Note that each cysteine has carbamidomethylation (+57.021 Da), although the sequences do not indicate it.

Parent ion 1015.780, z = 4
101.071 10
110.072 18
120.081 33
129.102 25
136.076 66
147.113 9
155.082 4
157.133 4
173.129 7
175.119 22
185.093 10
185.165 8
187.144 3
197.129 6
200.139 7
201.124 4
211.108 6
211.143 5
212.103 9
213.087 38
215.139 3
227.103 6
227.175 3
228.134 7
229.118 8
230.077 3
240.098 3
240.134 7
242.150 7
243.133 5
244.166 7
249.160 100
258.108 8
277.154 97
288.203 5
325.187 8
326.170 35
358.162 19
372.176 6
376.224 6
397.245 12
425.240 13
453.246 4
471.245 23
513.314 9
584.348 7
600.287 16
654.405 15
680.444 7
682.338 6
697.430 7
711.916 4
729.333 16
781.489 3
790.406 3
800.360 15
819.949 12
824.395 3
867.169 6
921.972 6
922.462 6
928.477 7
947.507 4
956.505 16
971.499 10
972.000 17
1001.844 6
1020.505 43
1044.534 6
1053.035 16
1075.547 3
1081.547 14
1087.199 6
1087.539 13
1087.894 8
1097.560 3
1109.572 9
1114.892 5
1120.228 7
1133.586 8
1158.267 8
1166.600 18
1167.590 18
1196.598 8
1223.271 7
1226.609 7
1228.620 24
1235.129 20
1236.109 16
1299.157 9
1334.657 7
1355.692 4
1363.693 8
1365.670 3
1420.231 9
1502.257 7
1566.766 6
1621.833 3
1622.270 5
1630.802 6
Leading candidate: YLVPDLVQEYIEKHNLYSSESEDRNAGVILAPLQR selected as M+1
Confidence: very likely, 85%
Next best: YLVPDLVQ(deam)EYIEKHNLYSSESEDRNAGVILAPLQR (long shot, 5%)
Mods: none
Formula: C181H284N48O58
Protein match: Nicotinamide/nicotinic acid mononucleotide adenylyltransferase 1 (NMNAT1, Q9HAN9)
Location: 238-272
Order not shown by the fragments: Y1-L2, P4-L6, E9-Y10, S18-E20, S21-E22, R24-I29, P32-Q34
Labelled peaks under the best match:
* 249.160 = a2
* 277.154 = b2
* 136.076 = imm. Y
* 213.087 = internal-PD
* 326.170 = internal-PDL
* 1228.620 = y32^3
* 175.119 = y1
* 1235.129 = y22^2
* 110.072 = imm. H
* 1166.600 = y21^2
* 972.000 = y18^2+i
* 1053.035 = y19^2
* 654.405 = y12^2
* 425.240 = internal-LVPD
* 1087.539 = y28^3+i
* 819.949 = y15^2
* 397.245 = y7-17^2
* 101.071 = imm. Q
* 971.499 = y18^2
* 185.093 = internal-PD-28
* 1109.572 = y20^2
* 1420.231 = y25^2
* 513.314 = y4
* 1299.157 = y23^2
* 229.118 = internal-DL
* 1363.693 = y24^2
* 258.108 = internal-QE
* 1226.609 = y22-17^2
* 242.150 = internal-LQ
* 1120.228 = y29^3
* 228.134 = internal-VQ
* 200.139 = internal-VQ-28
* 584.348 = y5
* 697.430 = y6
* 682.338 = internal-PDLVQE
* 197.129 = internal-VP
* 1566.766 = b27-18^2
* 1044.534 = y27^3
* 376.224 = b3
* 1087.199 = y28^3
* 243.133 = internal-IE
* 211.143 = internal-PL
* 201.124 = internal-DL-28
* 711.916 = y13^2
* 227.175 = internal-IL
* 240.098 = internal-QE-18
* 215.139 = internal-IE-28
* 1621.833 = y28-17^2

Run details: The sample originates from Homo sapiens. Recorded for this sample: material: peripheral blood mononuclear cells; treatment: untreated control; extract: nuclear proteins; method: Q Exactive LC-MS/MS. The digesting enzyme was trypsin. Peptides were fragmented with HCD.